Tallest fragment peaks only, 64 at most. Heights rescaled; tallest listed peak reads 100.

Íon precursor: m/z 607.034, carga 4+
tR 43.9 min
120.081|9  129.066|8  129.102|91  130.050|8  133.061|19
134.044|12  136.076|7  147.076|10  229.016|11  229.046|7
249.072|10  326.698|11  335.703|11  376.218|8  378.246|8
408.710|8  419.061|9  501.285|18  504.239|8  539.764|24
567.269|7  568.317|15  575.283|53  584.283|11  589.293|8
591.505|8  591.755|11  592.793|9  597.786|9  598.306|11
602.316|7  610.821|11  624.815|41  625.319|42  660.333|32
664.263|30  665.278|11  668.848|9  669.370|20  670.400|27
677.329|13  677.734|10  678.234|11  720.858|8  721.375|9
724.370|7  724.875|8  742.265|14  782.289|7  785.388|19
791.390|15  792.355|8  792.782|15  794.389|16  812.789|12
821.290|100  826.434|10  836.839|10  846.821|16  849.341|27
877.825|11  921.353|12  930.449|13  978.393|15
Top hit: KNEAIQAAHDAVAQEGQC[Carbamidomethyl]RVDD (confidence 0.99)
Mods: carbamidomethylation on C18
Theoretical neutral mass: 2424.1088 Da
Share of listed intensity explained: 30%
Bond coverage: 11 of 21
Protein match: Ubiquitin carboxyl-terminal hydrolase isozyme L1 (UCHL1, P09936)
Location: 135-156
Taxon: Homo sapiens
Order not fixed by the main ion series: K1-A8, H9-D10, G16-Q17, R19-V20
Marked peaks:
134.04,y1
249.07,y2
504.24,y4
539.76,b10^2+
575.28,b11^2+
624.82,b12^2+
625.32,b12^2+ 13C
660.33,b13^2+
664.26,y5
724.37,b14^2+
724.88,b14^2+ 13C
826.43,b8
849.34,y7
978.39,y8
Likely also present: KLC[Carbamidomethyl]VPAM[Oxidation]NVNDSVTKQ [z=3] - y1 147.08, y3 376.22, b4 501.29, b6 669.37, y7 791.39, b8 930.45

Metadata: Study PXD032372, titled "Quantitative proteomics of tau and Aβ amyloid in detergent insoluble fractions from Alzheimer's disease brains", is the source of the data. Organism(s): Homo sapiens. Recorded for this sample: material: frontal cortex; clinical group: Alzheimer's disease. The enzyme used for digestion was Lys-N. Fragmentation by HCD; spectra measured on Orbitrap Eclipse.